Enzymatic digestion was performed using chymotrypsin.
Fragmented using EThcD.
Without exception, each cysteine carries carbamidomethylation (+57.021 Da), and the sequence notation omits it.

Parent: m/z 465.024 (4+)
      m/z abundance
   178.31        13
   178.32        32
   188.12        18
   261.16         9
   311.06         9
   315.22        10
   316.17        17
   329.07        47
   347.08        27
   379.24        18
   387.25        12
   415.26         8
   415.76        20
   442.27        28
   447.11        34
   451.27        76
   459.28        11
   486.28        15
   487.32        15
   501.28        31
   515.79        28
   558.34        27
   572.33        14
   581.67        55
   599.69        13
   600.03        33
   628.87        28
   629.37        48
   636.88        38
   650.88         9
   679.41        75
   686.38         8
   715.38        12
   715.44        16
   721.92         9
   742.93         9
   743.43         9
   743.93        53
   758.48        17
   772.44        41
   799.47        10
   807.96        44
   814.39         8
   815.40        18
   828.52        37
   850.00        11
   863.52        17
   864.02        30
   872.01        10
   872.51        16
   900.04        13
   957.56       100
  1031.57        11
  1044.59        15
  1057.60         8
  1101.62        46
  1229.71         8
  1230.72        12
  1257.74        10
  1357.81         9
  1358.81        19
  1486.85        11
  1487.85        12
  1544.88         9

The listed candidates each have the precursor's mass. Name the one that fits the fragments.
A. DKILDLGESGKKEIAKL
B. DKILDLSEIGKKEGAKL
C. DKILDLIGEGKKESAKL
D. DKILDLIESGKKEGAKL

D
Number of matched b, y, c and z ions: 15 for A, 27 for B, 18 for C and 32 for D.

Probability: 99%
Assigned peaks: 387.25 (y7++); 415.76 (y8++ +G); 459.28 (y9++ +S); 636.88 (y12++ +LIE); 315.22 (z3 +AKL); 501.28 (z5 +EG); 629.37 (z6 +K); 379.24 (z7++ +K); 451.27 (z9++ +SG); 515.79 (z10++ +E); 572.33 (z11++ +I); 628.87 (z12++ +L); 686.38 (z13++ +D); 742.93 (z14++ +L); 799.47 (z15++ +I); 863.52 (z16++ +K); 261.16 (c2 +DK); 487.32 (c4 +IL); 715.44 (c6 +DL); 828.52 (c7 +I); 957.56 (c8 +E); 1044.59 (c9 +S); 1101.62 (c10 +G); 1229.71 (c11 +K); 1357.81 (c12 +K); 679.41 (c12++); 1486.85 (c13 +E); 743.93 (c13++); 772.44 (c14++ +G); 807.96 (c15++ +A); 872.01 (c16++ +K); 581.67 (c16+++); 758.48 (z7+H); 1031.57 (z10+H); 1257.74 (z12+H); 743.43 (z14++ isotope); 864.02 (z16++ isotope); 872.51 (c16++ isotope); 1230.72 (c11 isotope); 1487.85 (c13 isotope)